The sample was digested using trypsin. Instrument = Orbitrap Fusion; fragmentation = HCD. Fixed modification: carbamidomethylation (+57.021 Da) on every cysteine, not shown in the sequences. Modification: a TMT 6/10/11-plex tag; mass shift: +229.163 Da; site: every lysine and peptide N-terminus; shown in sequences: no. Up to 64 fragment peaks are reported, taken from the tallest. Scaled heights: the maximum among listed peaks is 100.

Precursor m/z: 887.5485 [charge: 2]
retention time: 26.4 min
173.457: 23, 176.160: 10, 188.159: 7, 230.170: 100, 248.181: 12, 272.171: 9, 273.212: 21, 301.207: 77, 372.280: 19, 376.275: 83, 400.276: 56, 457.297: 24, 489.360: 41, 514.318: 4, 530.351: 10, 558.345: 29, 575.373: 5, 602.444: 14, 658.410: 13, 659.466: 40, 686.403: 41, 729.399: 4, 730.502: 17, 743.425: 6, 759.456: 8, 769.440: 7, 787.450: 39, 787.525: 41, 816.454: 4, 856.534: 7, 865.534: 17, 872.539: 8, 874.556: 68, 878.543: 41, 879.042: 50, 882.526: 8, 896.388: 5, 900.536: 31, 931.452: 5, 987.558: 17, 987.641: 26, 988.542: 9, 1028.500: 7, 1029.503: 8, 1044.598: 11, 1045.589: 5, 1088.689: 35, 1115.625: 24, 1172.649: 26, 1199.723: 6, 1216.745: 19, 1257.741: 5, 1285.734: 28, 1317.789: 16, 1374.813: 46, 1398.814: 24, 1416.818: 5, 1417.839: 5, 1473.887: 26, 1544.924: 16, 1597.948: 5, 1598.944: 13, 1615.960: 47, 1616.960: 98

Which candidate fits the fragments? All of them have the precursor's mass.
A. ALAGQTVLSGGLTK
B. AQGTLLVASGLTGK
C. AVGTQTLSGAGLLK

C, peptide AVGTQTLSGAGLLK.

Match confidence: 99%
Peak assignments: whole tag (230.170), a1+ (273.212), b1+ (301.207), a2+ (372.280), y1+ (376.275), b2+ (400.276), b3+ (457.297), y2+ (489.360), a4+ (530.351), b4+ (558.345), y3+ (602.444), a5+ (658.410), y4+ (659.466), b5+ (686.403), y5+ (730.502), a6+ (759.456), b6-H2O+ (769.440), b6+ (787.450), y6+ (787.525), a7+ (872.539), y7+ (874.556), parent-H2O++ (878.543), parent-H2O++ isotope (879.042), b7-H2O+ (882.526), b7+ (900.536), b8+ (987.558), y8+ (987.641), b9+ (1044.598), y9+ (1088.689), b10+ (1115.625), b11+ (1172.649), y10-NH3+ (1199.723), y10+ (1216.745), a12+ (1257.741), b12+ (1285.734), y11+ (1317.789), y12+ (1374.813), b13+ (1398.814), y13+ (1473.887)